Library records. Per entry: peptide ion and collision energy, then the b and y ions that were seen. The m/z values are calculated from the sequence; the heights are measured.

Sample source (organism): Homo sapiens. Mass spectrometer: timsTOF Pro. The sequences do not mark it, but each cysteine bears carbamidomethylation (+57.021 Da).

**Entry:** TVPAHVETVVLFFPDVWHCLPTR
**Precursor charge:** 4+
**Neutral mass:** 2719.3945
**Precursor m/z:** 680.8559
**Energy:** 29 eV
|Peak m/z|I|label|
|-----|-----|-----|
|418.219|46.78|b8^2|
|467.753|36.33|b9^2|
|486.303|30.83|y4|
|517.287|64.70|b10^2|
|534.774|100.00|y8^2|
|592.287|34.81|y9^2|
|605.341|53.22|b6|
|640.814|74.61|y10^2|
|646.334|33.33|y5|
|714.348|80.08|y11^2|
|734.383|35.33|b7|
|783.393|33.33|y6|
|787.882|43.29|y12^2|
|835.431|55.71|b8|
|844.424|34.81|y13^2|
|893.958|61.67|y14^2|
|934.499|21.40|b9|
|969.472|4.97|y7|
|1033.568|28.37|b10|
|1068.541|39.31|y8|
|1146.652|22.89|b11|
|1280.620|21.89|y10|
|1293.720|36.82|b12|

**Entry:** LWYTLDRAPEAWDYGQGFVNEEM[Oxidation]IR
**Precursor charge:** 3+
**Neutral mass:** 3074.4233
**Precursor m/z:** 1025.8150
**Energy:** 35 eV
|Peak m/z|I|label|
|-----|-----|-----|
|300.171|73.83|b2|
|435.238|79.35|y3|
|463.234|82.52|b3|
|527.255|96.04|y8^2|
|564.281|80.96|y4|
|564.282|45.24|b4|
|619.795|83.35|y10^2|
|648.306|98.39|y11^2|
|658.835|100.00|b11^2|
|677.366|96.04|b5|
|693.324|27.78|y5|
|729.838|89.70|y12^2|
|751.875|48.41|b12^2|
|787.351|97.61|y13^2|
|807.367|35.72|y6|
|809.388|64.31|b13^2|
|880.391|69.82|y14^2|
|890.920|78.56|b14^2|
|906.435|62.70|y7|
|915.909|99.22|y15^2|
|919.431|95.21|b15^2|
|983.460|26.20|b16^2|
|1011.971|96.04|b17^2|
|1019.531|50.00|b8|
|1028.957|78.56|y17^2|
|1053.503|64.31|y8|
|1085.505|55.57|b18^2|
|1110.525|59.52|y9|
|1135.039|42.07|b19^2|
|1245.626|53.17|b10|
|1295.605|30.96|y11|
|1316.663|22.22|b11|
|1388.637|7.93|y23^2|
|1394.621|46.02|b23^2|
|1573.695|30.96|y13|

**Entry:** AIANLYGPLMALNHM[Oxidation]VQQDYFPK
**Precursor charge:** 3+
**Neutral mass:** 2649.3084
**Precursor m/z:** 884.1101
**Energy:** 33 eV
|Peak m/z|I|label|
|-----|-----|-----|
|370.208|77.39|b4|
|483.293|48.80|b5|
|554.297|44.65|y4|
|646.356|32.74|b6|
|654.806|74.41|y10^2|
|703.377|45.83|b7|
|768.369|60.69|y12^2|
|869.408|75.00|y14^2|
|974.476|19.04|y16^2|
|1002.987|100.00|y17^2|
|1084.519|25.00|y18^2|
|1141.061|75.59|y19^2|
|1171.545|27.98|y9|
|1198.082|66.65|y20^2|
|1233.601|46.44|y21^2|
|1535.731|26.78|y12|

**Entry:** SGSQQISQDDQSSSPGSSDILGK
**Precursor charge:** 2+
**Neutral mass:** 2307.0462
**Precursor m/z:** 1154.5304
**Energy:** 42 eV
|Peak m/z|I|label|
|-----|-----|-----|
|488.210|72.07|b5|
|601.294|56.59|b6|
|632.361|100.00|y6|
|873.468|69.78|y9|
|1046.438|79.05|b10|
|1047.532|53.47|y11|
|1134.564|54.25|y12|

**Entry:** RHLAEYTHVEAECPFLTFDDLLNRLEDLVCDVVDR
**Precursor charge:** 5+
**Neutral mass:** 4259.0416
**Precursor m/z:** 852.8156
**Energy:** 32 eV
|Peak m/z|I|label|
|-----|-----|-----|
|290.146|64.21|y2|
|302.158|100.00|y5^2|
|389.214|77.83|y3|
|431.708|77.29|y7^2|
|488.283|67.63|y4|
|603.310|25.56|y5|
|607.331|36.94|b5|
|718.849|66.46|b12^2|
|763.340|19.89|y6|
|798.865|36.35|b13^2|
|801.899|75.59|y13^2|
|858.441|43.75|y14^2|
|862.409|45.46|y7|
|920.925|76.71|b15^2|
|977.467|92.04|b16^2|
|1030.010|32.96|y17^2|
|1103.544|30.10|y18^2|
|1154.068|7.39|y19^2|
|1159.039|46.02|b19^2|
|1216.552|26.15|b20^2|
|1332.646|5.11|y11|

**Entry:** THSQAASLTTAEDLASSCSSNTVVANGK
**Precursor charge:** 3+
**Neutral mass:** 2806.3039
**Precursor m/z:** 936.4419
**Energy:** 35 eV
|Peak m/z|I|label|
|-----|-----|-----|
|318.177|41.94|y3|
|389.214|74.71|y4|
|488.283|31.18|y5|
|525.242|100.00|b5|
|587.351|55.91|y6|
|596.279|25.81|b6|
|599.789|33.33|b12^2|
|655.804|71.48|y13^2|
|657.302|50.54|b13^2|
|683.311|37.08|b7|
|688.399|34.40|y7|
|691.322|41.41|y14^2|
|713.844|73.63|b14^2|
|749.363|59.13|b15^2|
|792.879|57.52|b16^2|
|796.395|33.86|b8|
|802.442|43.55|y8|
|889.474|30.64|y9|
|897.442|39.79|b9|
|976.506|35.47|y10|
|998.490|61.28|b10|
|1069.527|24.19|b11|
|1110.987|56.45|b22^2|
|1136.536|31.71|y11|
|1160.521|55.37|b23^2|
|1210.056|33.86|b24^2|
|1245.574|23.66|b25^2|
|1313.597|32.79|b13|